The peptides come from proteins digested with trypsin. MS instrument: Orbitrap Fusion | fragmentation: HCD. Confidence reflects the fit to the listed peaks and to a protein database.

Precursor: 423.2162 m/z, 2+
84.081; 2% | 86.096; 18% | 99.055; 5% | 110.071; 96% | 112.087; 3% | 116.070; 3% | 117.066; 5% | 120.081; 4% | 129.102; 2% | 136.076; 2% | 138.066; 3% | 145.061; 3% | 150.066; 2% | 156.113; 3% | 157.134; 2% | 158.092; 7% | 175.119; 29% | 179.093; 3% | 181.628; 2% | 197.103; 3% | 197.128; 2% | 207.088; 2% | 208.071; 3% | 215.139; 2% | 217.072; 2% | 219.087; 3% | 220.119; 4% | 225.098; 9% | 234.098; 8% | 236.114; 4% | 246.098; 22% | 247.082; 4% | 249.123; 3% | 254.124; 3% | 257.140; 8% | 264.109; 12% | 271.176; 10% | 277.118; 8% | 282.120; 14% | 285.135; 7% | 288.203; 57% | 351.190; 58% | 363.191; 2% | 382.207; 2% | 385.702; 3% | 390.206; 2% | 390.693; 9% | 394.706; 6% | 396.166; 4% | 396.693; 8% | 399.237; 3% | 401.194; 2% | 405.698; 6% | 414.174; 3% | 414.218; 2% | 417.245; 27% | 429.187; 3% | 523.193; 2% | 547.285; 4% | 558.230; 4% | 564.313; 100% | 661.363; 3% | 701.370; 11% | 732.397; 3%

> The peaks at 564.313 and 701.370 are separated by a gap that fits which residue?
Difference 137.057, in line with histidine (H) (residue mass 137.059).

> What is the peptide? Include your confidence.
GSHFEIR
Conf.: confident, 99%

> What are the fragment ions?
* 86.096 = Imm-L/I
* 110.071 = Imm-H
* 112.087 = Imm-R-NH3
* 117.066 = a2+
* 120.081 = Imm-F
* 145.061 = b2+
* 158.092 = y1-NH3+
* 175.119 = y1+
* 197.103 = int SH-CO
* 207.088 = int SH-H2O
* 225.098 = int SH
* 249.123 = int FE-CO
* 254.124 = a3+
* 257.140 = int HF-CO
* 264.109 = b3-H2O+
* 271.176 = y2-NH3+
* 277.118 = int FE
* 282.120 = b3+
* 285.135 = int HF
* 288.203 = y2+
* 351.190 = y5++
* 385.702 = y6-H2O++
* 394.706 = y6++
* 396.166 = int HFE-H2O
* 399.237 = y3-H2O+
* 401.194 = a4+
* 414.174 = int HFE
* 417.245 = y3+
* 429.187 = b4+
* 547.285 = y4-NH3+
* 558.230 = b5+
* 564.313 = y4+
* 701.370 = y5+